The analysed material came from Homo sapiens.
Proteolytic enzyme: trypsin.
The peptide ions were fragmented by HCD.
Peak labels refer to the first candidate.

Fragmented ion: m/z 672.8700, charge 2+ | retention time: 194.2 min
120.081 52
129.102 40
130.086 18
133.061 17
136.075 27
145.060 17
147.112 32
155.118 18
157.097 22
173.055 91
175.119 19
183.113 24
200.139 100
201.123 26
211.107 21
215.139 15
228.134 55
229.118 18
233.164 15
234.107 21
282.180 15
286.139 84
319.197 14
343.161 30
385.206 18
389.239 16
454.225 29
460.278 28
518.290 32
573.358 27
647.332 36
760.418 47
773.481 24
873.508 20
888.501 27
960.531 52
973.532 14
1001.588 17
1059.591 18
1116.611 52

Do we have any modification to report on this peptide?
Yes, the peptide bears carbamylation on the N-terminus.

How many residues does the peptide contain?
12 residues.

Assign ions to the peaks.
200.139	y2-H2O
173.055	b1
286.139	b2
960.531	y9
760.418	y7
129.102	y1-H2O
647.332	y6
518.290	y5
147.112	y1
454.225	b4-H2O
201.123	y2-NH3
873.508	y8
385.206	b3
130.086	y1-NH3
1059.591	y10
145.060	a1
319.197	y3

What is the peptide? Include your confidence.
[Carbamyl]-EIVSLIEAQTAK - 99%

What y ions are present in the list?
y1, y3, y5, y6, y7, y8, y9 and y10.

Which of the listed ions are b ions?
b1, b2 and b3.

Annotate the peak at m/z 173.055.
The ion b1 accounts for m/z 173.055: the first residue (E), charge 1+.